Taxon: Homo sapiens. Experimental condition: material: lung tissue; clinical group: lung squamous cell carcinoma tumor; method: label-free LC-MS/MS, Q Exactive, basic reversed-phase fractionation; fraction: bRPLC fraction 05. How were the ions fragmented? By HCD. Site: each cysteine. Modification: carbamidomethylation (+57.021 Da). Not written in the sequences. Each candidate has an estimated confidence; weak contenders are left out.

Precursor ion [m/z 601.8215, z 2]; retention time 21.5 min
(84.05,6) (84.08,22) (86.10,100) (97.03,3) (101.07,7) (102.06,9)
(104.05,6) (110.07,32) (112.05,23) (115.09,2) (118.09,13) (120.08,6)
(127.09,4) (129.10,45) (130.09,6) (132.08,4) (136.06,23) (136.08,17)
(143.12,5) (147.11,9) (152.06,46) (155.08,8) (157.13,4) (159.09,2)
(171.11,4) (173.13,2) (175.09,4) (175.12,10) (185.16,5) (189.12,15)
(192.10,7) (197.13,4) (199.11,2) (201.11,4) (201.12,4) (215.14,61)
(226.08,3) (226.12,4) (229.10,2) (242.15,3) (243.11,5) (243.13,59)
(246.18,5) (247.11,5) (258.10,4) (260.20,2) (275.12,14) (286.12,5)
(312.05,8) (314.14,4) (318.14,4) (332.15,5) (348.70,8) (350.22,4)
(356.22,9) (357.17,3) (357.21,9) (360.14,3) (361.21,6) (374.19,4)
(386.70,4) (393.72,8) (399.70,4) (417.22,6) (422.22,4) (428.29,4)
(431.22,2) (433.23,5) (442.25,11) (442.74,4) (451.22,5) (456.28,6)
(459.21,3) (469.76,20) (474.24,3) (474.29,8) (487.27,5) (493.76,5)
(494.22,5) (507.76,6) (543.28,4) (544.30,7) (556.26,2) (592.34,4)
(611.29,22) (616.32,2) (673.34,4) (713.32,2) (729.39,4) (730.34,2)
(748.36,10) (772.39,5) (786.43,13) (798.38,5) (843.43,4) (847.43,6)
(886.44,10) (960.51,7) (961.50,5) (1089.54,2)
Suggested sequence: LELVHHGPMAV [near certain]
Modified residues: none
Molecular formula: C54H87N15O14S
Calculated mass: 1201.6278 Da
Precursor error: +0.6 ppm
Share of listed intensity explained: 51%
Bonds covered: 10 of 10
Protein: Dipeptidyl peptidase 1 (CTSC, P53634)
Measured neutral mass: 1201.628 Da
Order not shown by the fragments: none
Explained peaks: 118.09 = y1, 189.12 = y2, 417.22 = y4, 474.24 = y5, 611.29 = y6, 748.36 = y7, 847.43 = y8, 960.51 = y9, 1089.54 = y10, 243.13 = b2, 356.22 = b3, 592.34 = b5, 729.39 = b6, 786.43 = b7, 393.72 = b7++, 442.25 = b8++, 507.76 = b9++, 543.28 = b10++, 171.11 = y2-H2O, 433.23 = b8-H2O++, 215.14 = a2, 127.09 = GP-CO internal, 155.08 = GP internal, 201.11 = PM-CO internal, 229.10 = PM internal, 275.12 = HH internal, 286.12 = GPM internal, 332.15 = HHG internal, 350.22 = LVH internal, 374.19 = VHH internal, 487.27 = LVHH internal, 84.05 = Imm-E-H2O, 86.10 = Imm-L/I, 102.06 = Imm-E, 104.05 = Imm-M, 110.07 = Imm-H